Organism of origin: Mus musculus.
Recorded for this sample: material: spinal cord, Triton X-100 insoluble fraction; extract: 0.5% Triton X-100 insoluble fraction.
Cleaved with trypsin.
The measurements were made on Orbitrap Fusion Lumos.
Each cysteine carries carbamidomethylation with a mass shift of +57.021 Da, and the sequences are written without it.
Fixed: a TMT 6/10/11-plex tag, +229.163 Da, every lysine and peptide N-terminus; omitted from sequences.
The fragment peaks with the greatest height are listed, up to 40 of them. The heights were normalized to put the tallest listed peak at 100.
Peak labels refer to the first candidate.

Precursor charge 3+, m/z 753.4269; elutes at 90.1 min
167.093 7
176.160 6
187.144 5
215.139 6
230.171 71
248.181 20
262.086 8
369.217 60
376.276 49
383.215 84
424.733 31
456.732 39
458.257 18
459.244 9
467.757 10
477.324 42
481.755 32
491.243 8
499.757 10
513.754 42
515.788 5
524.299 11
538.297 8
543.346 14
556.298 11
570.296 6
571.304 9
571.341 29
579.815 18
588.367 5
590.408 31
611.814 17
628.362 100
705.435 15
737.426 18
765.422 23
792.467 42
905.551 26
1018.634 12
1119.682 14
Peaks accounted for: 376.276 y1 | 477.324 y2 | 590.408 y3 | 705.435 y4 | 792.467 y5 | 905.551 y6 | 1018.634 y7 | 1119.682 y8 | 458.257 b3 | 571.341 b4 | 628.362 b5 | 765.422 b6 | 383.215 b6²⁺ | 456.732 b7²⁺ | 513.754 b8²⁺ | 570.296 b9²⁺ | 611.814 b10-H2O²⁺ | 543.346 a4 | 737.426 a6 | 187.144 internal IT-CO | 215.139 internal IT | 262.086 internal M(ox)N | 230.171 intact tag
Likeliest peptide: NGGLGHM(ox)NITLLSDITK, almost certain
Modifications: oxidation on M7
Theoretical neutral mass: 2257.2506 Da
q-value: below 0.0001